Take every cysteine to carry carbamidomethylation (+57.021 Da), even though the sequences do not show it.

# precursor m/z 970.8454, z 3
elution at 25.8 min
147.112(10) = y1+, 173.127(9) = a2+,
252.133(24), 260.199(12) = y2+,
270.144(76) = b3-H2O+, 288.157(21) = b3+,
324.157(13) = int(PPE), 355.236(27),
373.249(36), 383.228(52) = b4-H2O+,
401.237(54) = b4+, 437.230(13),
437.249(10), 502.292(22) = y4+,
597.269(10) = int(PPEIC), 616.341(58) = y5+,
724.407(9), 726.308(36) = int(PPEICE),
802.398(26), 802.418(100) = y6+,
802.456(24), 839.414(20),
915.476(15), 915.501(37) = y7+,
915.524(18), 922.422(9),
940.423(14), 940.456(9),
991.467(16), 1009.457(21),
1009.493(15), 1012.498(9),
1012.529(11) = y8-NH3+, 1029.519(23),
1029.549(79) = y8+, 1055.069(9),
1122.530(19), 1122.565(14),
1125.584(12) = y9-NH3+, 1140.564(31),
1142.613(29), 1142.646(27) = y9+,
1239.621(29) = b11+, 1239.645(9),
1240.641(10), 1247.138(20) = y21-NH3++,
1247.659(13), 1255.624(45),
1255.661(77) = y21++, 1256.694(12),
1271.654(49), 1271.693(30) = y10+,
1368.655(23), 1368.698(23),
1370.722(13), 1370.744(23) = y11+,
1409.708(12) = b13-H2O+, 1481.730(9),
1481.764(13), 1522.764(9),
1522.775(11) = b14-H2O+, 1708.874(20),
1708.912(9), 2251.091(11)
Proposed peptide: LSSIPPEICELTSLVELNLWNNQIK
Assignment confidence: almost certain, 99%
PTMs: only the fixed ones | Molecular formula: C130H212N32O41S | Precursor mass error: -2.2 ppm | Matched intensity: 54% | Cleavages seen: 13 of 24 | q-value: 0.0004

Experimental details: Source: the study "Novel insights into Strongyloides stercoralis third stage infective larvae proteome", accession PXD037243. Taxon: Strongyloides stercoralis. The sample: material: infective third-stage larvae (iL3); time: 3 days agar plate culture; extract: RapiGest SF in TEAB lysate, tryptic digest. Protein cleavage by trypsin. MS instrument: TripleTOF 5600.